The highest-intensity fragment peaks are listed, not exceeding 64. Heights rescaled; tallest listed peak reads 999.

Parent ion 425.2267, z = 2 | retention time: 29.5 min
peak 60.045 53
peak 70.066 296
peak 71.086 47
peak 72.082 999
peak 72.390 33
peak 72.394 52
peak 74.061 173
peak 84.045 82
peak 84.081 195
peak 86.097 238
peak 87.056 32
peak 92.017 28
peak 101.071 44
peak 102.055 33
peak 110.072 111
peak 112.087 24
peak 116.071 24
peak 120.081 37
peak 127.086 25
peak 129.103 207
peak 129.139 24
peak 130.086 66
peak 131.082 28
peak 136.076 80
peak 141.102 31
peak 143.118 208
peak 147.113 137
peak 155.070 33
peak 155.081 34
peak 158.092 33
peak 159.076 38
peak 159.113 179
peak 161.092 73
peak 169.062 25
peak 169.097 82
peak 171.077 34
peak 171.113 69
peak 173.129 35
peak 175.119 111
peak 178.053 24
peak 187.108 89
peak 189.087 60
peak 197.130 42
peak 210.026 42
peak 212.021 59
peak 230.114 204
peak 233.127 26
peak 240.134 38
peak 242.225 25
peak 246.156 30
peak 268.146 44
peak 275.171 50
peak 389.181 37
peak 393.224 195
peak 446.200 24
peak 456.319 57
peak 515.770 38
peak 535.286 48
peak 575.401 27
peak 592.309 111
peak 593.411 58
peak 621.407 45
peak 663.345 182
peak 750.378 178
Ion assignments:
60.05 → immonium S
70.07 → immonium P
72.08 → immonium V
84.05 → immonium Q-NH3
84.08 → immonium K-NH3
101.07 → immonium Q
127.09 → internal-GP-CO
129.10 → y1-H2O
130.09 → y1-NH3
131.08 → internal-SA-CO
136.08 → immonium Y
147.11 → y1
155.08 → internal-GP
159.08 → internal-SA
159.11 → a2
169.10 → b2-H2O
187.11 → b2
240.13 → b3-H2O
268.15 → y4++
275.17 → y2
389.18 → internal-PYQ
446.20 → internal-GPYQ
535.29 → y4
592.31 → y5
663.35 → y6
750.38 → y7
Peptide: VSAGPYQK, 99%
PTMs: none; Molecular formula: C38H60N10O12; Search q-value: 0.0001; Measured neutral mass: 848.439 Da

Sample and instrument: Sample source (organism): Arabidopsis thaliana. Conditions of this sample: material: seedlings, GFP immunoprecipitate. Peptides were produced with trypsin as the protease. Instrument of acquisition: Q Exactive Plus.